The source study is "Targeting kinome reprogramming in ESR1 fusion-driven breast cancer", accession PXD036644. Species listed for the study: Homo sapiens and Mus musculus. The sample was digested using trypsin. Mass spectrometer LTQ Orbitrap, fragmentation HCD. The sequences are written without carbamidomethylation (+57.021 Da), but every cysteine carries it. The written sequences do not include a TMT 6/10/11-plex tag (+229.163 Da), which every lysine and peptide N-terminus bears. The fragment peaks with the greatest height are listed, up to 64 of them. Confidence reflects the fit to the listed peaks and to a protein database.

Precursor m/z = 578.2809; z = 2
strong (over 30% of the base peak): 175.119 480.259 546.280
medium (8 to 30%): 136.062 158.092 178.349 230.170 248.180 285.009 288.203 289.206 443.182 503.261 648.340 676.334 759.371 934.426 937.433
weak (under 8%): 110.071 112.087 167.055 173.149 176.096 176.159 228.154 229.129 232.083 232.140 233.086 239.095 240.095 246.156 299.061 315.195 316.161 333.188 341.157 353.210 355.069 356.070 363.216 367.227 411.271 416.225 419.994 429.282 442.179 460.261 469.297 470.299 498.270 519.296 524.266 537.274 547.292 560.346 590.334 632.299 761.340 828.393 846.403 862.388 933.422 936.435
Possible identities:
- TESEM(ox)SAR 99%
Mods: oxidation on M5 | Theoretical neutral mass: 1154.5440 Da | Error: +2.8 ppm | Matched intensity: 36% | Bond coverage: 6 of 7 | Observed mass: 1154.547 Da | Residues whose order the peaks leave open: T1-E2
What each peak is: 112.087 (imm R-NH3); 158.092 (y1-NH3); 175.119 (y1); 229.129 (y2-NH3); 230.170 (intact tag); 246.156 (y2); 316.161 (y3-NH3); 333.188 (y3); 416.225 (y4-CH4SO); 460.261 (b2); 519.296 (a3); 546.280 (prec-CH4SO++); 547.292 (b3); 632.299 (y6-CH4SO); 648.340 (a4); 676.334 (b4); 759.371 (b5-CH4SO); 761.340 (y7-CH4SO); 846.403 (b6-CH4SO)